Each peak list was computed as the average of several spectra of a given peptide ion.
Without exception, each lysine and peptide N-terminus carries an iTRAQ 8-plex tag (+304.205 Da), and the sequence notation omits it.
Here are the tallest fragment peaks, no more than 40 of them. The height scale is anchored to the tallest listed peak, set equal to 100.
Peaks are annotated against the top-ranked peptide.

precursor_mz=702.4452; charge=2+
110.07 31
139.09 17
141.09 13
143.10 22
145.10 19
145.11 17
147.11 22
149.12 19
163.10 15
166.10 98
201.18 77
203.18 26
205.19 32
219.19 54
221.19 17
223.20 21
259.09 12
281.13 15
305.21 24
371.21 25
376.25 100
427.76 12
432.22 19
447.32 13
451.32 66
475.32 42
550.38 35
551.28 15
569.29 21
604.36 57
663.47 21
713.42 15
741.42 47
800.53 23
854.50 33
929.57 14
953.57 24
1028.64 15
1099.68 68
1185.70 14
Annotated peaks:
451.32 → y1
550.38 → y2
663.47 → y3
800.53 → y4
929.57 → y5
1028.64 → y6
376.25 → b1
475.32 → b2
604.36 → b3
741.42 → b4
371.21 → b4^2+
854.50 → b5
427.76 → b5^2+
953.57 → b6
447.32 → a2
713.42 → a4
110.07 → immonium H
305.21 → cleaved tag
Sequences that fit:
* AVEHLVK - 99%
PTMs: only the fixed ones | Chemical formula: C50[13C]14H110N16[15N]2O16 | Calculated mass: 1402.8758 Da | Source protein: Phosphocarrier protein HPr (ptsH, P0AA04) | Taxon: Escherichia coli | Stretches of unproven order: none

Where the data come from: Sample source (organism): Escherichia coli. Fragmentation method: HCD.